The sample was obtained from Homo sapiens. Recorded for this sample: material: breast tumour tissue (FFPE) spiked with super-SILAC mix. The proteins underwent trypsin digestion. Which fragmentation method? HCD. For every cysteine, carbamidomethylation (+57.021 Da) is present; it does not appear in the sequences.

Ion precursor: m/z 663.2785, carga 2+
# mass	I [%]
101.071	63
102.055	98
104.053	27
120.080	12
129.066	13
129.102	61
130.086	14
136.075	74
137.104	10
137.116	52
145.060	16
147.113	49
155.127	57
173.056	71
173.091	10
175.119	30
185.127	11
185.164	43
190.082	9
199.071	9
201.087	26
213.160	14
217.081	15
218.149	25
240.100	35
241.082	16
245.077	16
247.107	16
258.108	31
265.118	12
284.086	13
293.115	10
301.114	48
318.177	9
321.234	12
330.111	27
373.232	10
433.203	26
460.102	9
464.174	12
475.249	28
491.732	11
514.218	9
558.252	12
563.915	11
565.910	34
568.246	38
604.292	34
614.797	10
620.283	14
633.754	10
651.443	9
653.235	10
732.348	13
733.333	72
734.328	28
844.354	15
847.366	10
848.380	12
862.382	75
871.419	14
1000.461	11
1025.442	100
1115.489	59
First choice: (+43.01)-EQYEEEQEAK (prob. 0.99)
Modifications: carbamylation on the N-terminus
Elemental formula: C54H80N14O25
Calculated mass: 1324.5419 Da
Precursor error: +0.4 ppm
Intensity explained: 51%
Backbone bonds with an ion: 8 of 9
Observed mass: 1324.542 Da
Assigned peaks: 101.071 immonium Q, 102.055 immonium E, 129.102 y_1-H2O, 130.086 y_1-NH3, 136.075 immonium Y, 145.060 a_1, 147.113 y_1, 173.056 b_1, 218.149 y_2, 284.086 b_2-NH3, 301.114 b_2, 464.174 b_3, 475.249 y_4, 568.246 y_9-H2O 2+, 604.292 y_5, 733.333 y_6, 862.382 y_7, 1025.442 y_8